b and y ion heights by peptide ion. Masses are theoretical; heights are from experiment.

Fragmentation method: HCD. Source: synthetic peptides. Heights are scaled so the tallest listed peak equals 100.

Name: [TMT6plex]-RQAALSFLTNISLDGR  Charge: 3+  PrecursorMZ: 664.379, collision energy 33
* mass=175.119, height=5 = y1
* mass=232.140, height=100 = y2
* mass=328.706, height=10 = b4++
* mass=347.167, height=14 = y3
* mass=385.248, height=10 = b5++
* mass=428.764, height=41 = b6++
* mass=460.251, height=10 = y4
* mass=502.298, height=64 = b7++
* mass=547.283, height=64 = y5
* mass=558.840, height=78 = b8++
* mass=609.364, height=48 = b9++
* mass=660.367, height=34 = y6
* mass=666.385, height=64 = b10++
* mass=722.927, height=28 = b11++
* mass=766.443, height=21 = b12++
* mass=769.488, height=10 = b5
* mass=774.410, height=41 = y7
* mass=822.985, height=9 = b13++
* mass=856.520, height=14 = b6
* mass=875.458, height=60 = y8
* mass=880.499, height=64 = b14++
* mass=909.010, height=12 = b15++
* mass=988.542, height=14 = y9
* mass=1003.589, height=14 = b7

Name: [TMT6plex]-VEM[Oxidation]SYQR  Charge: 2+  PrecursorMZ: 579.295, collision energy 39
* mass=175.119, height=100 = y1
* mass=303.178, height=7 = y2
* mass=329.239, height=44 = b1
* mass=458.281, height=42 = b2
* mass=466.241, height=25 = y3
* mass=553.273, height=21 = y4
* mass=605.317, height=12 = b3
* mass=692.349, height=21 = b4
* mass=700.308, height=3 = y5
* mass=829.351, height=6 = y6
* mass=855.412, height=9 = b5
* mass=983.471, height=4 = b6

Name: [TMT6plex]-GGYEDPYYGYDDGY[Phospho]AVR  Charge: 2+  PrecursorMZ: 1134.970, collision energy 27
* mass=175.119, height=11 = y1
* mass=287.192, height=2 = b1
* mass=344.213, height=2 = b2
* mass=345.224, height=2 = y3
* mass=507.276, height=3 = b3
* mass=636.319, height=9 = b4
* mass=645.276, height=29 = y5
* mass=751.346, height=100 = b5
* mass=760.303, height=15 = y6
* mass=875.329, height=2 = y7
* mass=1011.462, height=4 = b7
* mass=1038.393, height=2 = y8
* mass=1174.525, height=6 = b8
* mass=1231.547, height=2 = b9
* mass=1258.478, height=3 = y10
* mass=1421.541, height=2 = y11
* mass=1509.637, height=6 = b11
* mass=1518.594, height=40 = y12
* mass=1624.664, height=9 = b12
* mass=1633.621, height=2 = y13

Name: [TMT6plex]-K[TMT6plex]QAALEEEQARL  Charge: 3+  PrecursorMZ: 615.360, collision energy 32
* mass=288.203, height=7 = y2
* mass=294.218, height=27 = b1++
* mass=358.247, height=34 = b2++
* mass=359.240, height=7 = y3
* mass=393.766, height=76 = b3++
* mass=429.284, height=78 = b4++
* mass=485.826, height=64 = b5++
* mass=487.299, height=37 = y4
* mass=550.347, height=80 = b6++
* mass=587.428, height=10 = b1
* mass=614.869, height=100 = b7++
* mass=616.341, height=47 = y5
* mass=679.390, height=95 = b8++
* mass=743.419, height=34 = b9++
* mass=745.384, height=37 = y6
* mass=778.938, height=29 = b10++
* mass=874.427, height=29 = y7
* mass=987.511, height=25 = y8
* mass=1058.548, height=27 = y9
* mass=1129.585, height=19 = y10
* mass=1257.643, height=10 = y11

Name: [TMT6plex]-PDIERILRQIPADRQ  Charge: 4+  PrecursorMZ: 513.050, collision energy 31
* mass=303.178, height=11 = y2
* mass=442.250, height=44 = b2
* mass=455.941, height=11 = y11+++
* mass=536.650, height=100 = y13+++
* mass=583.007, height=22 = b13+++
* mass=586.294, height=22 = y5
* mass=635.041, height=11 = b14+++

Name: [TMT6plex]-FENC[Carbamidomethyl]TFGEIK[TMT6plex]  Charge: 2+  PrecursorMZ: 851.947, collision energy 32
* mass=376.276, height=100 = y1
* mass=377.239, height=45 = b1
* mass=489.360, height=61 = y2
* mass=506.281, height=56 = b2
* mass=618.402, height=14 = y3
* mass=620.324, height=28 = b3
* mass=675.424, height=53 = y4
* mass=780.355, height=26 = b4
* mass=822.492, height=36 = y5
* mass=881.402, height=29 = b5
* mass=923.540, height=25 = y6
* mass=1028.471, height=24 = b6
* mass=1083.571, height=18 = y7
* mass=1085.492, height=17 = b7
* mass=1197.614, height=26 = y8
* mass=1214.535, height=52 = b8
* mass=1326.656, height=20 = y9
* mass=1327.619, height=34 = b9

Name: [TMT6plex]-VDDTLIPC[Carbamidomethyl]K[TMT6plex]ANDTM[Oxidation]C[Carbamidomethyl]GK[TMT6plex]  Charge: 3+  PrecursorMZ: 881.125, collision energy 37
* mass=329.239, height=33 = b1
* mass=376.276, height=17 = y1
* mass=433.297, height=26 = y2
* mass=444.266, height=53 = b2
* mass=559.292, height=93 = b3
* mass=593.328, height=21 = y3
* mass=660.340, height=41 = b4
* mass=740.363, height=2 = y4
* mass=750.928, height=16 = b9++
* mass=773.424, height=100 = b5
* mass=786.447, height=10 = b10++
* mass=841.411, height=10 = y5
* mass=843.468, height=14 = b11++
* mass=878.433, height=16 = y11++
* mass=886.508, height=86 = b6
* mass=900.982, height=33 = b12++
* mass=934.975, height=2 = y12++
* mass=1099.555, height=2 = y15++

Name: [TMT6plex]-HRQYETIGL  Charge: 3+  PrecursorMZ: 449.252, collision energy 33
* mass=132.102, height=41 = y1
* mass=189.123, height=45 = y2
* mass=326.198, height=2 = b3++
* mass=367.229, height=1 = b1
* mass=407.730, height=3 = b4++
* mass=472.251, height=44 = b5++
* mass=522.775, height=100 = b6++
* mass=579.317, height=21 = b7++
* mass=607.828, height=43 = b8++
* mass=943.495, height=3 = b5
* mass=1044.542, height=5 = b6

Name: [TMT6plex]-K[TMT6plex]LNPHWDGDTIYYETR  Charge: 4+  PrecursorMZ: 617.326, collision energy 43
* mass=175.119, height=43 = y1
* mass=276.167, height=37 = y2
* mass=294.218, height=13 = b1++
* mass=350.227, height=2 = b5+++
* mass=350.760, height=17 = b2++
* mass=405.209, height=10 = y3
* mass=407.781, height=100 = b3++
* mass=412.254, height=2 = b6+++
* mass=450.596, height=9 = b7+++
* mass=456.308, height=22 = b4++
* mass=469.603, height=3 = b8+++
* mass=507.945, height=8 = b9+++
* mass=524.837, height=30 = b5++
* mass=568.273, height=20 = y4
* mass=587.428, height=9 = b1
* mass=675.390, height=4 = b7++
* mass=700.512, height=3 = b2
* mass=703.901, height=1 = b8++
* mass=731.336, height=23 = y5
* mass=761.414, height=6 = b9++
* mass=814.555, height=12 = b3
* mass=844.420, height=5 = y6
* mass=945.468, height=4 = y7
* mass=1117.516, height=3 = y9
* mass=1232.543, height=2 = y10